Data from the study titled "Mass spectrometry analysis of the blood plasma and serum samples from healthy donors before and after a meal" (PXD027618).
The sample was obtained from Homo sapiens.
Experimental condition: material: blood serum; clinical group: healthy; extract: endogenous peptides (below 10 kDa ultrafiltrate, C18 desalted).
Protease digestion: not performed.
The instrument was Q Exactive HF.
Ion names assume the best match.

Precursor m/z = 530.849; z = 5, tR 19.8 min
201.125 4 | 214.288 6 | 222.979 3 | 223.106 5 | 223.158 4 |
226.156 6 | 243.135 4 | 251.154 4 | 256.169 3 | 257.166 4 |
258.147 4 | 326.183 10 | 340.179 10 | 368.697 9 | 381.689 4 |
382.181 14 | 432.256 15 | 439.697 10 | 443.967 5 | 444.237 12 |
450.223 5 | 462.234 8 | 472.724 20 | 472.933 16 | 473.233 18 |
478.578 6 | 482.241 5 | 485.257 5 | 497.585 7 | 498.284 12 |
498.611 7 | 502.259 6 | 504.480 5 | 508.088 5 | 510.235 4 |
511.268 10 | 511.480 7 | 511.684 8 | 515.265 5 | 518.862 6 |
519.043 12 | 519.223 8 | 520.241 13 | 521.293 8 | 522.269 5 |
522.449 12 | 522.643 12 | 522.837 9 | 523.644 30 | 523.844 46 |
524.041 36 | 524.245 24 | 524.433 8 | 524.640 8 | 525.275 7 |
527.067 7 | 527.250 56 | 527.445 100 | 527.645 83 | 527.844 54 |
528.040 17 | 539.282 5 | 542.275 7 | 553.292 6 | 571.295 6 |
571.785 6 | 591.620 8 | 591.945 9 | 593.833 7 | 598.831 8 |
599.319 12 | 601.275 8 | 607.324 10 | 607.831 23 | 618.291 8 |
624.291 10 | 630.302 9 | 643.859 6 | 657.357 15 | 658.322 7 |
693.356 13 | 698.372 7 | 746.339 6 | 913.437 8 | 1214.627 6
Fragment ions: 432.256 -> y4; 462.234 -> y8^2+; 601.275 -> y10^2+; 591.620 -> y15^3+; 485.257 -> b4; 243.135 -> b4^2+; 382.181 -> b6^2+; 439.697 -> b7^2+; 630.302 -> b5-18; 527.250 -> precursor-18^5+; 527.445 -> precursor-17^5+; 527.645 -> precursor-17^5+ iso1; 527.844 -> precursor-17^5+ iso2; 528.040 -> precursor-17^5+ iso3
Candidates:
1. GRDRYDDRGSRDYDRGYDSRIG, probability 0.90
Modifications: none; Calculated mass: 2649.2029 Da; Backbone bonds with an ion: 6 of 21; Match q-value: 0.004; Protein match: Eukaryotic translation initiation factor 4B (EIF4B, P23588); Position in protein: 254-275; Protein's organism: Homo sapiens; Residues whose order the peaks leave open: G1-R4, Y5-D6, R8-D12, Y13-D14, R15-D18, S19-G22